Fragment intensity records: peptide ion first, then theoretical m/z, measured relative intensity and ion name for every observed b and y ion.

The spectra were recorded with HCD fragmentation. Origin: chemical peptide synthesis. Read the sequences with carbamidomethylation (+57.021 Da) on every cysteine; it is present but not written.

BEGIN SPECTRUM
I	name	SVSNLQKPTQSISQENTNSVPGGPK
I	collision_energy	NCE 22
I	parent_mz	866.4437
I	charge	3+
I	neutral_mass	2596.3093
187.108 6 <b2>,
228.134 1 <y5++>,
244.166 2 <y2>,
274.140 2 <b3>,
301.187 2 <y3>,
358.208 3 <y4>,
388.183 2 <b4>,
428.730 1 <y9++>,
455.261 100 <y5>,
485.751 2 <y10++>,
501.267 9 <b5>,
542.293 4 <b10++>,
550.273 2 <y11++>,
554.330 8 <y6>,
585.809 9 <b11++>,
614.302 6 <y12++>,
629.325 10 <b6>,
641.362 10 <y7>,
642.351 6 <b12++>,
657.818 9 <y13++>,
685.867 6 <b13++>,
714.360 2 <y14++>,
749.897 5 <b14++>,
755.405 15 <y8>,
757.420 8 <b7>,
757.876 2 <y15++>,
814.418 13 <b15++>,
821.905 1 <y16++>,
856.452 14 <y9>,
871.439 6 <b16++>,
872.429 2 <y17++>,
920.955 8 <y18++>,
921.963 9 <b17++>,
955.521 2 <b9>,
970.495 22 <y10>,
978.985 3 <b18++>,
985.003 5 <y19++>,
1022.501 4 <b19++>,
1049.032 5 <y20++>,
1072.035 6 <b20++>,
1083.579 5 <b10>,
1099.538 13 <y11>,
1105.574 3 <y21++>,
1149.072 1 <b22++>,
1162.596 1 <y22++>,
1170.611 4 <b11>,
1177.583 1 <b23++>,
1206.112 5 <y23++>,
1227.596 5 <y12>,
1283.695 11 <b12>,
1314.628 14 <y13>,
1370.727 4 <b13>,
1427.713 1 <y14>,
1498.786 2 <b14>,
1514.745 1 <y15>,
1627.829 1 <b15>
END SPECTRUM

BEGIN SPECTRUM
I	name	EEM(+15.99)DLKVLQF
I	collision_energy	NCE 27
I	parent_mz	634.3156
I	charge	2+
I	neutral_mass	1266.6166
166.086 100 <y1>,
259.092 19 <b2>,
294.145 62 <y2>,
381.671 1 <b6++>,
406.128 8 <b3>,
407.229 12 <y3>,
431.205 2 <b7++>,
487.747 6 <b8++>,
505.273 9 <y8++>,
506.297 5 <y4>,
521.155 9 <b4>,
551.776 8 <b9++>,
569.794 4 <y9++>,
634.239 14 <b5>,
634.392 49 <y5>,
747.476 16 <y6>,
762.334 5 <b6>,
861.402 28 <b7>,
862.503 31 <y7>,
974.486 42 <b8>,
1009.539 28 <y8>,
1102.545 14 <b9>
END SPECTRUM

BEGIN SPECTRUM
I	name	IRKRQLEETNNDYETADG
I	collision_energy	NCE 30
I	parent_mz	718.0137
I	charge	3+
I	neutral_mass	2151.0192
191.066 29 <y2>,
262.103 8 <y3>,
363.151 6 <y4>,
462.791 2 <b7++>,
527.312 3 <b8++>,
577.836 2 <b9++>,
634.857 5 <b10++>,
691.879 12 <b11++>,
749.392 100 <b12++>,
830.924 43 <b13++>,
895.445 75 <b14++>,
945.969 14 <b15++>,
981.487 20 <b16++>
END SPECTRUM